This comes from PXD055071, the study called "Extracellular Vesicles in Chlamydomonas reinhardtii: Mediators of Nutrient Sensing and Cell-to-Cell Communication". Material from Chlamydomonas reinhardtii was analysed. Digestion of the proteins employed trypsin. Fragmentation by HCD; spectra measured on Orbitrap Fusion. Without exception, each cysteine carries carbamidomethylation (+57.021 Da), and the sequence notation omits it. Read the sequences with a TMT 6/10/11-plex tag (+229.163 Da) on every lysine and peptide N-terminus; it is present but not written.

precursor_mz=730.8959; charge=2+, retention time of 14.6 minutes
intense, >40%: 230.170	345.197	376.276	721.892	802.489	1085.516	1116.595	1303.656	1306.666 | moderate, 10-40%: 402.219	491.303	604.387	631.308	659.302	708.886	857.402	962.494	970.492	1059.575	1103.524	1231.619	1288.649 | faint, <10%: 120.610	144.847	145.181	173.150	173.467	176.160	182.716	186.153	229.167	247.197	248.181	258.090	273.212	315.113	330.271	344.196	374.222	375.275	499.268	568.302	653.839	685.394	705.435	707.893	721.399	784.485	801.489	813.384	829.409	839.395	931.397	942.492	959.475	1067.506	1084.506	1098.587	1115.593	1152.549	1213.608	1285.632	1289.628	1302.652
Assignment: DGPCPTIDK
ID confidence: 0.99
Calculated monoisotopic mass: 1459.7747 Da
Precursor error: +1.8 ppm
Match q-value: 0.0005
Protein match: Pherophorin domain-containing protein (CHLRE_17g696500v5, A8IQY5)
Residues: 347-355
Measured neutral mass: 1459.777 Da
Fragment matches: 230.170 = tag ion; 258.090 = internal-PC; 315.113 = internal-GPC; 345.197 = b1; 374.222 = a2; 376.276 = y1; 402.219 = b2; 491.303 = y2; 499.268 = b3; 604.387 = y3; 631.308 = a4; 659.302 = b4; 705.435 = y4; 721.892 = prec-H2O²⁺; 784.485 = y5-H2O; 802.489 = y5; 829.409 = a6; 839.395 = b6-H2O; 857.402 = b6; 942.492 = a7; 970.492 = b7; 1059.575 = y7; 1067.506 = b8-H2O; 1085.516 = b8; 1098.587 = y8-H2O; 1116.595 = y8